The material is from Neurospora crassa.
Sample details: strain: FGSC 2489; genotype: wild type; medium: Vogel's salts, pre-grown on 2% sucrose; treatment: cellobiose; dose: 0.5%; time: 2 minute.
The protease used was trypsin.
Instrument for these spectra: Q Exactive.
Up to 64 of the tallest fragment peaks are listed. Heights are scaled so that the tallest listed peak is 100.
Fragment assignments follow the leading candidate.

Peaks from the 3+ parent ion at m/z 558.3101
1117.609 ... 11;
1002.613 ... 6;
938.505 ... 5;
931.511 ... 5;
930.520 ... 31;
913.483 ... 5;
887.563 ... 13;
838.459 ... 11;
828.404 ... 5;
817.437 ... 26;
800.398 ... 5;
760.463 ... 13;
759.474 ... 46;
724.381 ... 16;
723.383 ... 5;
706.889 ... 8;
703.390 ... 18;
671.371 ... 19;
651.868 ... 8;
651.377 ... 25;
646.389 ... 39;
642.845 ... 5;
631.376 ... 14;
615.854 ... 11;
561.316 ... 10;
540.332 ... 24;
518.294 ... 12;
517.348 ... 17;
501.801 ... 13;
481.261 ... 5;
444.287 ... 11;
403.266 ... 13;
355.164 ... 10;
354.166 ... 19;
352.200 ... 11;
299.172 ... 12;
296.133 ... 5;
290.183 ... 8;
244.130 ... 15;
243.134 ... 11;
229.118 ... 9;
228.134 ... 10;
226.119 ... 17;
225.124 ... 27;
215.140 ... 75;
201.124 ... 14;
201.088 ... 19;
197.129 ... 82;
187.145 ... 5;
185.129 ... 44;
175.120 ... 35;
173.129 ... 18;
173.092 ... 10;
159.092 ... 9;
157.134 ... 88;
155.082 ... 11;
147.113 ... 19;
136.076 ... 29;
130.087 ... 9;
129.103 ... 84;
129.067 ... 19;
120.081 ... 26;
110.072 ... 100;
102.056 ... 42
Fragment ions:
147.113 → y1
517.348 → y4
646.389 → y5
759.474 → y6
887.563 → y7
444.287 → y7^2
501.801 → y8^2
1117.609 → y9
615.854 → y10^2
651.377 → y11^2
243.134 → b2
129.103 → y1-H2O
130.087 → y1-NH3
706.889 → y12-H2O^2
225.124 → b2-H2O
354.166 → b3-H2O
102.056 → a1
215.140 → a2
What it could be:
* EIEALDDKLETIRK (prob. 99%)
Formula: C72H125N19O26
Precursor mass error: +2.5 ppm
Cleavages seen: 10 of 13